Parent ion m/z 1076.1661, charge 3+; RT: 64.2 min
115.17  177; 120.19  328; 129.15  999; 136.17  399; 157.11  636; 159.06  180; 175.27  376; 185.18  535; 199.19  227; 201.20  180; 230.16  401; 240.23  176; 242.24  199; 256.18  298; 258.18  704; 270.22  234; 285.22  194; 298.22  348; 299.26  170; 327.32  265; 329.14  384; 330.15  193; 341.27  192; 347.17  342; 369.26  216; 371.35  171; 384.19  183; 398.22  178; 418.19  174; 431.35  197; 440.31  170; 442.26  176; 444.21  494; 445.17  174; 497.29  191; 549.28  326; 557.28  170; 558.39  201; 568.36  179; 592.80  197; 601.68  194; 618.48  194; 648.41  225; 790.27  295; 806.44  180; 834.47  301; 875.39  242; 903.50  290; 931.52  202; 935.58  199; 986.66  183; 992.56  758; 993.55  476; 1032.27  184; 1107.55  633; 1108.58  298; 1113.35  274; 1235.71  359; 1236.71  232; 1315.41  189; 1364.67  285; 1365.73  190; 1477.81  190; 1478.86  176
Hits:
  GVLPC(+57.02)ADC(+57.02)EGIETSLFLEKDGTWVMNER (near certain, 99%)
Modified residues: carbamidomethylation on C5 and carbamidomethylation on C8
Calculated mass: 3225.4781 Da
Matched intensity: 48%
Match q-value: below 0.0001
Protein's organism: Escherichia coli
Peak assignments:
* 120.19 = immonium F
* 129.15 = a2
* 157.11 = b2
* 159.06 = immonium W
* 175.27 = y1
* 242.24 = a3
* 270.22 = b3
* 418.19 = y3
* 549.28 = y4
* 618.48 = y10²⁺
* 648.41 = y5
* 834.47 = y6
* 875.39 = b16²⁺
* 935.58 = y7
* 986.66 = y25³⁺
* 992.56 = y8
* 993.55 = y8+i
* 1107.55 = y9
* 1108.58 = y9+i
* 1113.35 = y19²⁺
* 1235.71 = y10
* 1236.71 = y10+i
* 1315.41 = y22²⁺
* 1364.67 = y11
* 1365.73 = y11+i
* 1477.81 = y12
* 1478.86 = y12+i

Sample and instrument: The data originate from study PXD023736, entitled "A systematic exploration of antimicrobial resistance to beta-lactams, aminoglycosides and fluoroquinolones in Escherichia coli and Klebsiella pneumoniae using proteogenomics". Sample source (organism): Escherichia coli. Recorded for this sample: material: cell pellet; medium: Mueller-Hinton II broth; time: overnight culture. The digest was prepared with trypsin. Instrument: Orbitrap Fusion Lumos, HCD. Fragment masses are of low resolution, good to about 0.5 m/z.